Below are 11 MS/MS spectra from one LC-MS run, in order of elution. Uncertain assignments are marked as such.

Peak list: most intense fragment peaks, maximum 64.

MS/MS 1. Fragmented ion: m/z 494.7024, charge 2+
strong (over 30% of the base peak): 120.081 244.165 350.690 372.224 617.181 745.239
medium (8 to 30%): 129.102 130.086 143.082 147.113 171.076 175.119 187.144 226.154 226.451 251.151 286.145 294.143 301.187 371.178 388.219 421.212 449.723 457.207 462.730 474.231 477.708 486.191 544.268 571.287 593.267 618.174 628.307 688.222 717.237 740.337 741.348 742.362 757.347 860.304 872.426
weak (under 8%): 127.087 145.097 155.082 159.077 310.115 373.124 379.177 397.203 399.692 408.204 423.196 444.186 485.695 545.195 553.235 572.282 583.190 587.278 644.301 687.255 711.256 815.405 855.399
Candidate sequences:
1) [Gln->pyro-Glu]-QQC[Carbamidomethyl]GC[Carbamidomethyl]QPK: 70%
Precursor neutral mass: 987.390 Da
Peak annotations:
y(1)-H2O+ 129.102
y(1)-NH3+ 130.086
y(1)+ 147.113
y(2)-H2O+ 226.154
y(2)+ 244.165
y(3)+ 372.224
prec-H2O++ 485.695
prec-NH3++ 486.191
b(5)+ 617.181
b(6)+ 745.239

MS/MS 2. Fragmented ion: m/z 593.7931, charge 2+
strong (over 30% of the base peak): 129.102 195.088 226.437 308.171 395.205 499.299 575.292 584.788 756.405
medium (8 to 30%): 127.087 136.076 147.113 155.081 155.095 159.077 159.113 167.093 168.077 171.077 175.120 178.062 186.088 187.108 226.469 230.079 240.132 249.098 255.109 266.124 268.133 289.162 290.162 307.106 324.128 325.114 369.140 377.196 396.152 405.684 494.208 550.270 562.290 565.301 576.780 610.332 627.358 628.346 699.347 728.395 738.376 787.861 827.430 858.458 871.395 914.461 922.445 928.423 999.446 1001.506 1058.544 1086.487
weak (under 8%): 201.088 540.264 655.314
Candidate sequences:
1) QGSSAEQPLGGR: 99%
Chemical formula: C47H79N17O19 | Theoretical neutral mass: 1185.5738 Da | Mass error: -1.8 ppm | Bond coverage: 8 of 11 | Precursor neutral mass: 1185.572 Da
Peak annotations:
b(2)-H2O+ 168.077
y(1)+ 175.120
b(2)+ 186.088
b(3)-H2O+ 255.109
y(3)+ 289.162
y(5)+ 499.299
prec-H2O++ 584.788
y(6)-NH3+ 610.332
y(6)+ 627.358
y(7)+ 756.405
y(8)+ 827.430
y(9)+ 914.461
y(10)+ 1001.506

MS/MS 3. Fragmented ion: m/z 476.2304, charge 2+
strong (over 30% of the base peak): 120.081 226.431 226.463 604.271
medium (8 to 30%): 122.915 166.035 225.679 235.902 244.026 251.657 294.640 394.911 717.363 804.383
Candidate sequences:
1) FSIQDADR: 85%
Chemical formula: C40H62N12O15 | Theoretical neutral mass: 950.4458 Da | Mass error: +0.5 ppm | Bond coverage: 3 of 7 | Precursor neutral mass: 950.446 Da
Peak annotations:
immonium F 120.081
y(5)+ 604.271
y(6)+ 717.363
y(7)+ 804.383

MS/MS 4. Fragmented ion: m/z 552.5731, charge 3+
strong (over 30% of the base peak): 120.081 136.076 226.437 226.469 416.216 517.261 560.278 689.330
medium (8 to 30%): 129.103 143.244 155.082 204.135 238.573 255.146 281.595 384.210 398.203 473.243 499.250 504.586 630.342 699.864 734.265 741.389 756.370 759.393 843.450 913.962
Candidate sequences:
1) C[Carbamidomethyl]LC[Carbamidomethyl]NEGYELTPDGK: 90%
Chemical formula: C68H106N18O26S2 | Theoretical neutral mass: 1654.6967 Da | Mass error: +0.5 ppm | Bond coverage: 6 of 13 | Precursor neutral mass: 1654.697 Da
Peak annotations:
y(1)-H2O+ 129.103
immonium Y 136.076
y(2)+ 204.135
y(4)-H2O+ 398.203
y(4)+ 416.216
y(5)-H2O+ 499.250
y(5)+ 517.261
y(6)+ 630.342
b(6)+ 734.265
y(7)-H2O+ 741.389
y(7)+ 759.393

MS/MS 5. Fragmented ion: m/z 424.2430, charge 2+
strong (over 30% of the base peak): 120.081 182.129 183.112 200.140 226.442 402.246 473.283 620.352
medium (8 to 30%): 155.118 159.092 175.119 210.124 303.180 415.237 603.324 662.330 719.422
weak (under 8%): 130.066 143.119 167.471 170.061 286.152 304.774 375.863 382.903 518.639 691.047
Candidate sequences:
1) QVFAVQR: 98%
Chemical formula: C38H62N12O10 | Theoretical neutral mass: 846.4712 Da | Mass error: +0.3 ppm | Bond coverage: 6 of 6 | Precursor neutral mass: 846.471 Da
Peak annotations:
immonium F 120.081
y(1)+ 175.119
a(2)+ 200.140
b(2)-H2O+ 210.124
y(2)-NH3+ 286.152
y(2)+ 303.180
y(3)+ 402.246
prec-H2O++ 415.237
y(4)+ 473.283
y(5)-NH3+ 603.324
y(5)+ 620.352
y(6)+ 719.422

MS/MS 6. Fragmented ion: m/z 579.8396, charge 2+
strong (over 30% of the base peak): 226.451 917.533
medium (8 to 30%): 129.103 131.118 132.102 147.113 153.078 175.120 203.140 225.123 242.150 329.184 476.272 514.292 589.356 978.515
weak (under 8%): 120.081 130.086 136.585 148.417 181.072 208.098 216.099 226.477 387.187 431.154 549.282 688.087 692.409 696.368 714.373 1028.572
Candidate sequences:
1) LQSQLLSLEK: 70%
2) LQSQLLSIEK: 25%
These differ only by I and L, which have the same mass.
Precursor neutral mass: 1157.665 Da
Peak annotations (top candidate):
y(1)-H2O+ 129.103
y(1)-NH3+ 130.086
y(1)+ 147.113
b(2)-NH3+ 225.123
b(2)+ 242.150
b(3)+ 329.184
y(4)+ 476.272
y(9)-H2O++ 514.292
y(5)+ 589.356
y(8)+ 917.533
y(9)-NH3+ 1028.572

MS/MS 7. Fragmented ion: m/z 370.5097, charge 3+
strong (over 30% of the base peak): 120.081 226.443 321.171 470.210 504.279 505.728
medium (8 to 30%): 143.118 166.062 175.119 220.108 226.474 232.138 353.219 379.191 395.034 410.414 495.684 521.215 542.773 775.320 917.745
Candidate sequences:
1) VAFRDC[Carbamidomethyl]EGR: 95%
Chemical formula: C45H72N16O15S | Theoretical neutral mass: 1108.5084 Da | Mass error: -1.0 ppm | Bond coverage: 5 of 8 | Precursor neutral mass: 1108.507 Da
Peak annotations:
immonium F 120.081
a(2)+ 143.118
y(1)+ 175.119
y(2)+ 232.138
y(7)++ 470.210
y(8)++ 505.728
y(4)+ 521.215
y(6)-NH3+ 775.320

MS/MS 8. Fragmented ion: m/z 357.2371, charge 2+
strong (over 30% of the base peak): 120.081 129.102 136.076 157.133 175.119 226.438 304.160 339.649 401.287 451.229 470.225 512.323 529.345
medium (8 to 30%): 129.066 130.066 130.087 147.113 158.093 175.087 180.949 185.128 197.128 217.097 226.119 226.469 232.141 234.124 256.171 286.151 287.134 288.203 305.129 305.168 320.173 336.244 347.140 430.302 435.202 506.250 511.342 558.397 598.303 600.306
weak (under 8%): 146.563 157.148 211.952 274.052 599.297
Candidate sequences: unassigned
Precursor neutral mass: 712.460 Da

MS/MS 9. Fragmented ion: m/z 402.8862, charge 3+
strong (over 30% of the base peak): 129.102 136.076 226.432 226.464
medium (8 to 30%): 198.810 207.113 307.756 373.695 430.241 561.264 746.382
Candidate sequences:
1) AYLLGKEDAAR: 80%
Precursor neutral mass: 1205.637 Da
Peak annotations:
immonium Y 136.076
a(2)+ 207.113
y(7)++ 373.695
y(8)++ 430.241
y(5)+ 561.264
y(7)+ 746.382

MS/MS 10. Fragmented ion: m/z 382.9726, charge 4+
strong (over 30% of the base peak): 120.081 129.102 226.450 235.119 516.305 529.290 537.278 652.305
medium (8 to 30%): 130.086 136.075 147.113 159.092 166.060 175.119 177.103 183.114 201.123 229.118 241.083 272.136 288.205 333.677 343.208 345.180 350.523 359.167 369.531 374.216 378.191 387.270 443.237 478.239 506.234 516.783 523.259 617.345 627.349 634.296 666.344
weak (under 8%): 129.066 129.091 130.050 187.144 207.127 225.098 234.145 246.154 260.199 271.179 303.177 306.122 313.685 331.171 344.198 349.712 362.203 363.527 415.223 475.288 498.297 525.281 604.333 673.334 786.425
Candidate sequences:
1) KKLEAQVQELQSK: 90%
Chemical formula: C66H117N19O22 | Theoretical neutral mass: 1527.8621 Da | Mass error: -0.5 ppm | Bond coverage: 7 of 12 | Precursor neutral mass: 1527.861 Da
Peak annotations:
b(2)++ 129.102
y(1)-NH3+ 130.086
y(1)+ 147.113
y(2)+ 234.145
y(3)-H2O+ 344.198
y(3)-NH3+ 345.180
b(6)++ 349.712
y(3)+ 362.203
y(4)+ 475.288
y(5)+ 604.333

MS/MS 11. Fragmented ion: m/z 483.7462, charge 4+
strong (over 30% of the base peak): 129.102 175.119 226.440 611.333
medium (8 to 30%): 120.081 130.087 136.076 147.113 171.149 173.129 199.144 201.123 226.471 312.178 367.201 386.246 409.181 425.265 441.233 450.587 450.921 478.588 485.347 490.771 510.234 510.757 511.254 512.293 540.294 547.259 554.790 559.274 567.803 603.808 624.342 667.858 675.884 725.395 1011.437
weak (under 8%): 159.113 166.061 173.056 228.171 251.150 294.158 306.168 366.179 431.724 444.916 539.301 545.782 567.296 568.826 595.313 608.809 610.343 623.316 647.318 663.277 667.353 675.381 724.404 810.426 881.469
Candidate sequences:
1) GHVSELEADLAEQQHLR: 90%
Chemical formula: C81H130N26O29 | Theoretical neutral mass: 1930.9497 Da | Mass error: +3.1 ppm | Bond coverage: 7 of 16 | Precursor neutral mass: 1930.956 Da
Peak annotations:
y(1)+ 175.119
b(3)+ 294.158
y(3)+ 425.265
y(7)++ 441.233
b(5)+ 510.234
b(6)+ 623.316
y(6)+ 810.426
y(7)+ 881.469

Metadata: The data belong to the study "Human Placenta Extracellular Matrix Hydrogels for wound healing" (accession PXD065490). The sample is from Homo sapiens. The study develops injectable hydrogels from decellularized human placental extracellular matrix, with and without tannic acid crosslinking, for wound healing. Proteomics was used to characterise the protein content of the decellularized placental matrix; the runs form no compared groups. Sample details: material: decellularized placental extracellular matrix. Protease for the digest: trypsin. Data were collected on Orbitrap Exploris 480.